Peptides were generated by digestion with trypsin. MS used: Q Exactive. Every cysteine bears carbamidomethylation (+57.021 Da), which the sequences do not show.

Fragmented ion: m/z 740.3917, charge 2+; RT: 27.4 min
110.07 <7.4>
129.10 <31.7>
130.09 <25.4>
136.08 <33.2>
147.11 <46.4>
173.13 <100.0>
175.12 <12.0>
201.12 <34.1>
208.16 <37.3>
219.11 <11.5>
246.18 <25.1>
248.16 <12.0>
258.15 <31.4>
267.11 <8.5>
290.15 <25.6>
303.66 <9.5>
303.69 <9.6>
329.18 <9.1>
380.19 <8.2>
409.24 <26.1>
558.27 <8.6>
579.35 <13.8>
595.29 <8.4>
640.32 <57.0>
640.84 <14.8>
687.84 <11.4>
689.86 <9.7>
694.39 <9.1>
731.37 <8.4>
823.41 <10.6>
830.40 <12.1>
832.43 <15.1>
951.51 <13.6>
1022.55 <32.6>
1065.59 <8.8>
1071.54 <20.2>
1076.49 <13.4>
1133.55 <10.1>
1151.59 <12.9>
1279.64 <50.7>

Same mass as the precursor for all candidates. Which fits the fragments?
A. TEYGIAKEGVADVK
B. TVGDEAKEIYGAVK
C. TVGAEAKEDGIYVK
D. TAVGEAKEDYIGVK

(C)
Matches (b and y ions) = 3 for A, 8 for B, 15 for C and 9 for D.

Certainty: 99%
Annotation: a2+ 173.13 | y12++ 640.32 | y12+ 1279.64 | y1+ 147.11 | b2+ 201.12 | Y immonium 136.08 | y9+ 1022.55 | y1-H2O+ 129.10 | b3+ 258.15 | y3+ 409.24 | y1-NH3+ 130.09 | y2+ 246.18 | b11+ 1071.54 | y5+ 579.35 | y8+ 951.51 | y10+ 1151.59 | y7+ 823.41 | y13++ 689.86 | b4+ 329.18 | precursor-H2O++ 731.37